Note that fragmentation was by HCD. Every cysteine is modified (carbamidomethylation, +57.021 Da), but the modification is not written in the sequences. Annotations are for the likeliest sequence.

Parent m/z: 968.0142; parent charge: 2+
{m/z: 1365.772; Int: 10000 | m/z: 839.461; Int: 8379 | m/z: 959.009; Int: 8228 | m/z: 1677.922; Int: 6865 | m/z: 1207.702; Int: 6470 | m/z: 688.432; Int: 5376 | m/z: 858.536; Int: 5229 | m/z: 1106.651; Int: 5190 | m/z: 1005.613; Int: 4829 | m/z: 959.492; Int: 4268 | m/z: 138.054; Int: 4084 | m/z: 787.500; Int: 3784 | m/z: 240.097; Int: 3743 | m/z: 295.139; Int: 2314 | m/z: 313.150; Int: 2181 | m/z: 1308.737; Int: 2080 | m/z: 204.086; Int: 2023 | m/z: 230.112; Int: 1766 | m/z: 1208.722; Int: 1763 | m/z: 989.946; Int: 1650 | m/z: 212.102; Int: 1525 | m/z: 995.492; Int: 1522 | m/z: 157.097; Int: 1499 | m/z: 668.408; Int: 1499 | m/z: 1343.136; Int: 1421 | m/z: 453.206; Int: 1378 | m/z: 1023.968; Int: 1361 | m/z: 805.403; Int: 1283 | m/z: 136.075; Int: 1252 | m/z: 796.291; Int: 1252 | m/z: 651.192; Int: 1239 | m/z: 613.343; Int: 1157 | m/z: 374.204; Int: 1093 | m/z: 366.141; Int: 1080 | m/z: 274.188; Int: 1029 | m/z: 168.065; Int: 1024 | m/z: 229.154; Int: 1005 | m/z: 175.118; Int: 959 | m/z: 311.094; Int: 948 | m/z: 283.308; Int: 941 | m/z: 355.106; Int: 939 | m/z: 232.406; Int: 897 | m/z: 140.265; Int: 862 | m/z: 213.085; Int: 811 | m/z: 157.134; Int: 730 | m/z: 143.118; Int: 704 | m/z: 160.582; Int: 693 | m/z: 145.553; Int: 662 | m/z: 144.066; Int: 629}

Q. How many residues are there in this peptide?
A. Peptide length = 18 residues.

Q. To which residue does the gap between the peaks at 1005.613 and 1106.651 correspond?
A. Difference 101.038, in line with threonine (T) (residue mass 101.048).

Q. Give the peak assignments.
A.
y2 274.188
y6 688.432
y7 787.500
y8 858.536
y9 1005.613
y10 1106.651
y11 1207.702
y12 1308.737
y13 1365.772
y16 1677.922
y16^2 839.461
b2-H2O 240.097
a2 230.112
precursor-H2O^2 959.009
precursor-NH3^2 959.492
int. PSQ-H2O 295.139
int. PSQ 313.150

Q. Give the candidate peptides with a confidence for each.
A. QEPSQGTTTFAVTSILRV - 0.99

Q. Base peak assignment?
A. The ion y13 gives the peak at m/z 1365.772; it corresponds to the last 13 residues (GTTTFAVTSILRV), charge 1+.

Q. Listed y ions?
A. y2, y6, y7, y8, y9, y10, y11, y12, y13 and y16.

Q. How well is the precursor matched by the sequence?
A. The theoretical m/z is 968.0127, which gives an error of +1.5 ppm.

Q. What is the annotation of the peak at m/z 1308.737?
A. The identity of the m/z 1308.737 peak is y12: the last 12 residues (TTTFAVTSILRV), charge 1+.